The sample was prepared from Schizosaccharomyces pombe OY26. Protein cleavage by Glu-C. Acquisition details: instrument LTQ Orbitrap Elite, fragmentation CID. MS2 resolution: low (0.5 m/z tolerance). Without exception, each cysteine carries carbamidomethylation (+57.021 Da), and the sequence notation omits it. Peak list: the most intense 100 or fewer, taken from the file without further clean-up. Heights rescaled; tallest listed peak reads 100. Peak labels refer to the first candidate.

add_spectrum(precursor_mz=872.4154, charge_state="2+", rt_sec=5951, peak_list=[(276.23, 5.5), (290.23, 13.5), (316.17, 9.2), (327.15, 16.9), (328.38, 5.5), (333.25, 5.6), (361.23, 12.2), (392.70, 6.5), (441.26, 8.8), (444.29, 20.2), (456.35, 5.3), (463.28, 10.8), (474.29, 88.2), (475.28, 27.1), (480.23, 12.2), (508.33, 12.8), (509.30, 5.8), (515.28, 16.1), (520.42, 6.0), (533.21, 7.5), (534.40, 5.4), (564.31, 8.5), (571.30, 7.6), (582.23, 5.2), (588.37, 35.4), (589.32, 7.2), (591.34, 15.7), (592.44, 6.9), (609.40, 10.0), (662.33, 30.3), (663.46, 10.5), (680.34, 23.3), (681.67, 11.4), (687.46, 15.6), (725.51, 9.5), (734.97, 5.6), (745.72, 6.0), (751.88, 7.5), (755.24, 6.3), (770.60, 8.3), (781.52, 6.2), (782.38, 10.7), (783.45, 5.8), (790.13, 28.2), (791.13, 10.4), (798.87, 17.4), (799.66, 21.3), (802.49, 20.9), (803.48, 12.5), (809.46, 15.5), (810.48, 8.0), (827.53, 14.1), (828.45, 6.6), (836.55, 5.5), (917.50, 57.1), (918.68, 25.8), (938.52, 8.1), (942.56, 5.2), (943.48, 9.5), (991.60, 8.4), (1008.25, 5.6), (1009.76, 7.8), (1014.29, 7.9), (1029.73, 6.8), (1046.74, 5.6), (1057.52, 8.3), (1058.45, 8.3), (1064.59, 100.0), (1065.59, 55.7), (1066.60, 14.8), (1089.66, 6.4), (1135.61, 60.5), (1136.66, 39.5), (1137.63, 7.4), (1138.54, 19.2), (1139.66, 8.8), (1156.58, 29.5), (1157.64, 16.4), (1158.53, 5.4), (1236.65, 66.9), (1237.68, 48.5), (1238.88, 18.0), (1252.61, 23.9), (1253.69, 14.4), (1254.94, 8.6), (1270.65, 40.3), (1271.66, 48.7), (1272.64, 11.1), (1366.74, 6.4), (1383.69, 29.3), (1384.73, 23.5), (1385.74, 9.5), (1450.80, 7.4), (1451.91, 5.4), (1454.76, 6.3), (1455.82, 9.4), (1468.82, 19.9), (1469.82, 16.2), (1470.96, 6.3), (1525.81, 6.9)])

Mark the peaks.
y(2)+ +KE 276.23; y(4)+ +PT 474.29; y(5)+ +N 588.37; y(6)+ +V 687.46; y(7)+ +D 802.49; y(8)+ +D 917.50; y(9)+ +F 1064.59; y(10)+ +A 1135.61; y(11)+ +T 1236.65; y(12)+ +F 1383.69; y(13)+ +A 1454.76; y(14)+ +A 1525.81; b(3)+ +FAA 290.23; b(4)+ +A 361.23; b(5)+ +F 508.33; b(6)+ +T 609.40; b(7)+ +A 680.34; b(8)+ +F 827.53; b(9)+ +D 942.56; b(10)+ +D 1057.52; b(11)+ +V 1156.58; b(12)+ +N 1270.65; b(14)+ +PT 1468.82; y(4)-H2O+ 456.35; y(5)-NH3+ 571.30; y(12)-NH3+ 1366.74; b(6)-H2O+ 591.34; b(7)-H2O+ 662.33; b(8)-H2O+ 809.46; b(11)-H2O+ 1138.54; b(12)-H2O+ 1252.61; b(14)-H2O+ 1450.80; a(4)+ 333.25; a(5)+ 480.23; y(15)-H2O++ or b(15)-H2O++ 790.13; y(15)++ or b(15)++ 798.87; y(4)+ isotope 475.28; b(5)+ isotope 509.30; y(5)+ isotope 589.32; b(6)-H2O+ isotope 592.44; b(7)-H2O+ isotope 663.46; y(7)+ isotope 803.48; b(8)+ isotope 828.45; y(8)+ isotope 918.68; y(9)+ isotope 1065.59; y(10)+ isotope 1136.66; b(11)-H2O+ isotope 1139.66; b(11)+ isotope 1157.64; y(11)+ isotope 1237.68; b(12)-H2O+ isotope 1253.69; y(12)+ isotope 1384.73; b(14)-H2O+ isotope 1451.91; b(14)+ isotope 1469.82

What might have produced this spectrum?
- FAAAFTAFDDVNPTKE	99%